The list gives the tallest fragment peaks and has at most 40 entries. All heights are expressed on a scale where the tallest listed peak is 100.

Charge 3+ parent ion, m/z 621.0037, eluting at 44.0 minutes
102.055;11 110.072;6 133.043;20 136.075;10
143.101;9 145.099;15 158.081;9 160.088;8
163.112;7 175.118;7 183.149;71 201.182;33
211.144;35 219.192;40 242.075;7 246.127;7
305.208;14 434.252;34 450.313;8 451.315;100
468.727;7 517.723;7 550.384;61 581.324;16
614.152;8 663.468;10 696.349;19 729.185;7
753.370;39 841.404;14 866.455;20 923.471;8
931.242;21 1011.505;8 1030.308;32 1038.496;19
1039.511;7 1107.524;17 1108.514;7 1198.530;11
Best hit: [+304.2054]-EFN[+0.9840]GLGDC[+57.0215]LVK[+304.2054]
Est. probability: 0.99
Formula: C68[13C]14H133N19[15N]2O25S
Mass error: -1.1 ppm
Backbone bonds with an ion: 10 of 10
Fragment annotation: 102.055 is immonium E; 133.043 is immonium C(cam); 434.252 is b1; 451.315 is y1; 550.384 is y2; 581.324 is b2; 663.468 is y3; 696.349 is b3; 753.370 is b4; 866.455 is b5; 923.471 is b6; 1038.496 is b7; 1198.530 is b8

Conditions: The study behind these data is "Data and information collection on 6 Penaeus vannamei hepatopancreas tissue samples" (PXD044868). Material from Penaeus vannamei was analysed. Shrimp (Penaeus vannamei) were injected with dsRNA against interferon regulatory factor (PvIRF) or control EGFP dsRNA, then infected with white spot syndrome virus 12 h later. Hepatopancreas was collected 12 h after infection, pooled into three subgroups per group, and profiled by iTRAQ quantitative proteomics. The sample: material: hepatopancreas; treatment: white spot syndrome virus infection; time: 12 h post infection. Digestion was done with trypsin. The measurements were made on Q Exactive HF.